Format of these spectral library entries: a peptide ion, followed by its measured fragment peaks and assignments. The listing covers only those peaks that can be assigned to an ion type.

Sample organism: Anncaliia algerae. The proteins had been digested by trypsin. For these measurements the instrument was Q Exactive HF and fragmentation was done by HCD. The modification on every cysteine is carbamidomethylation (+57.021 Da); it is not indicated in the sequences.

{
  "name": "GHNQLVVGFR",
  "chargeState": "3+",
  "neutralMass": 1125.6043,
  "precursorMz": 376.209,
  "productMz": [110.072,120.081,158.093,175.119,195.087,305.161,322.185,379.208,437.187,478.273,533.245,550.272,577.350],
  "abundance": [47,100,7,42,9,11,10,27,21,39,9,14,9],
  "ion": ["Imm-H","Imm-F","y1-NH3","y1","b2","y2-NH3","y2","y3","b4","y4","b5-NH3","b5","y5"]
}
Estimated probability: 0.99